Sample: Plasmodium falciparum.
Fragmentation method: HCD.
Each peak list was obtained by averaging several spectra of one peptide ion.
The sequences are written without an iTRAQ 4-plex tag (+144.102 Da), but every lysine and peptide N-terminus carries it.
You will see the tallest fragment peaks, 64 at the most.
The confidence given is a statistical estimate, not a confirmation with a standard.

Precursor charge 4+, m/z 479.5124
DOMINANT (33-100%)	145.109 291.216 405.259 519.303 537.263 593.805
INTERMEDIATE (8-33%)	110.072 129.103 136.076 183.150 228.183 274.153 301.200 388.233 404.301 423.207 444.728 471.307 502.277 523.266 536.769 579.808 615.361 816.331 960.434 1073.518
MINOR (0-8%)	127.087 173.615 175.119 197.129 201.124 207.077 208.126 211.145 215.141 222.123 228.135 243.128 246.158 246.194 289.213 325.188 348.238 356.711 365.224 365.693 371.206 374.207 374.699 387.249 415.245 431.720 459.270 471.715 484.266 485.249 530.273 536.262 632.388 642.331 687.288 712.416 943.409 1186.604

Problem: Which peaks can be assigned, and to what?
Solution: 291.216 = y1, 405.259 = y2, 519.303 = y3, 632.388 = y4, 365.224 = y5++, 274.153 = b1, 365.693 = b4++, 423.207 = b5++, 960.434 = b6, 1073.518 = b7, 537.263 = b7++, 1186.604 = b8, 593.805 = b8++, 642.331 = b9++, 387.249 = y2-H2O, 388.233 = y2-NH3, 502.277 = y3-NH3, 615.361 = y4-NH3, 712.416 = y5-NH3, 356.711 = y5-NH3++, 943.409 = b6-NH3, 471.715 = b6-H2O++, 246.158 = a1, 183.150 = internal LP-CO, 211.145 = internal LP, 228.135 = internal LN, 325.188 = internal PLN, 145.109 = intact tag

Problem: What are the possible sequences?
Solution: EWNRDDLLPLNNK
Certainty: confident
Alternative assignments: n/a

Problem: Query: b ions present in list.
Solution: b1, b4, b5, b6, b7, b8 and b9.

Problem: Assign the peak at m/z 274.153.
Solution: Ion b1 is the peak at m/z 274.153: the first residue (E), charge 1+.

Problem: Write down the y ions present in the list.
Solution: y1, y2, y3, y4 and y5.